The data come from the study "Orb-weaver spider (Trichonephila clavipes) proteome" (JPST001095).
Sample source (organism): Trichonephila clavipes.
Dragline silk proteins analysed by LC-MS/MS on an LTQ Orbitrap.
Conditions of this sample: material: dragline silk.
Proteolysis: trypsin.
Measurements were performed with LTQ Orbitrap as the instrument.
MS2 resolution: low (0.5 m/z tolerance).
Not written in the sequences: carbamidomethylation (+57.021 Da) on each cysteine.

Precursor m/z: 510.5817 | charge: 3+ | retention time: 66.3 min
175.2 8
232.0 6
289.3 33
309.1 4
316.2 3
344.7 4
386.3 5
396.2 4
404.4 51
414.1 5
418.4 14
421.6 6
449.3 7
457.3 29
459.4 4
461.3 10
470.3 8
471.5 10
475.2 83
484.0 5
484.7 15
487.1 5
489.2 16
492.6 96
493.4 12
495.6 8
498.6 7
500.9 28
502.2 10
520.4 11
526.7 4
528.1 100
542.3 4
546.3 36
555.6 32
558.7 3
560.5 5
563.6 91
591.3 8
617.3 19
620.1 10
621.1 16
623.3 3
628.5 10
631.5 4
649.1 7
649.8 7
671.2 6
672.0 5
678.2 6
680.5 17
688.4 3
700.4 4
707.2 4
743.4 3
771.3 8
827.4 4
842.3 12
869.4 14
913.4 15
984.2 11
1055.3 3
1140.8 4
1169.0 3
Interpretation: GLGGESGAAAAAAAADGGR (99%)
Elemental formula: C60H100N22O25
Calculated mass: 1528.7230 Da
Precursor mass error: +0.2 ppm
Matched intensity: 69%
Taxon: Trichonephila clavipes
Observed mass: 1528.723 Da
Ion assignments: 175.2 [y1], 232.0 [y2], 289.3 [y3], 309.1 [y7++], 344.7 [y8++], 396.2 [b5-H2O], 404.4 [y4], 414.1 [b5], 421.6 [b11++], 457.3 [b12++], 475.2 [y5], 492.6 [b13++], 528.1 [b14++], 546.3 [y6], 558.7 [y14++], 563.6 [b15++], 617.3 [y7], 621.1 [b16++], 623.3 [y15++], 649.8 [b17++], 678.2 [b18++], 680.5 [y17++], 688.4 [y8], 700.4 [b9], 771.3 [b10], 842.3 [b11], 913.4 [b12], 984.2 [b13], 1055.3 [b14]